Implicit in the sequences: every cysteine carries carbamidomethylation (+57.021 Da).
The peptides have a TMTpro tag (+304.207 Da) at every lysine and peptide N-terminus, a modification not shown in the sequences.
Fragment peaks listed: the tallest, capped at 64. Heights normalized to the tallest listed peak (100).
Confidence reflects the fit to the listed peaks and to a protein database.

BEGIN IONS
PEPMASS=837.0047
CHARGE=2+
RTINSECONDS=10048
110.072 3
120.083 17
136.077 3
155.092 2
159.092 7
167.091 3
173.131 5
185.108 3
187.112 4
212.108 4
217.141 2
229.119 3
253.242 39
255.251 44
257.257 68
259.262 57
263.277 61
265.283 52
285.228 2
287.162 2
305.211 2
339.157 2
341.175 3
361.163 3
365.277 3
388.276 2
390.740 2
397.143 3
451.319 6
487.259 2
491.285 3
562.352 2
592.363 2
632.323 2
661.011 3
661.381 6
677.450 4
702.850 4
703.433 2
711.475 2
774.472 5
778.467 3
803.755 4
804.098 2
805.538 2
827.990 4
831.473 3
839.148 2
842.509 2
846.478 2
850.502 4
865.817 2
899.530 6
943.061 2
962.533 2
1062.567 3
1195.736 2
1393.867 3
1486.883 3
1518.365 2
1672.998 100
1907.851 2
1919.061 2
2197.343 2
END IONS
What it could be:
* ADGLLGMFLK (90%)
PTMs: only the fixed ones; Chemical formula: C65[13C]14H131N13[15N]4O19S; Calculated mass: 1671.9879 Da; Mass error: +4.2 ppm; Share of listed intensity explained: 26%; Source protein: ER membrane protein complex subunit 1 (I79_020037, G3I904); Location: 300-309; Taxon: Cricetulus griseus; Order taken from the database: A1-D2, G3-L4, F8-L9
Interpreted peaks: y1 +K 451.319, y3 +FL 711.475, y4 +M 842.509, y5 +G 899.530, b2 +AD 491.285, b4 +GL 661.381, b5 +L 774.472, b6 +G 831.473, b7 +M 962.533, p-H2O²⁺ 827.990, p 1672.998, immonium F 120.083, tag ion 305.211

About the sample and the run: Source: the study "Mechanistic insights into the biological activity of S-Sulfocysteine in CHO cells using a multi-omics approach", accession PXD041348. The specimen is from Cricetulus griseus. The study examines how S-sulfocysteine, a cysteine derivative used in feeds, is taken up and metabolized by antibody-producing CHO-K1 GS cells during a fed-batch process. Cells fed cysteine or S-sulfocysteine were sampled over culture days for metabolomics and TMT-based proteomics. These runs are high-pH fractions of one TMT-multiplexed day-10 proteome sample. Recorded for this sample: run type: fraction series; strain: CHO-K1 GS; material: cells; extract: tryptic peptides, high pH reversed-phase fraction; fraction: fraction 4. Proteolysis was carried out with trypsin. The peptides were measured on timsTOF Pro.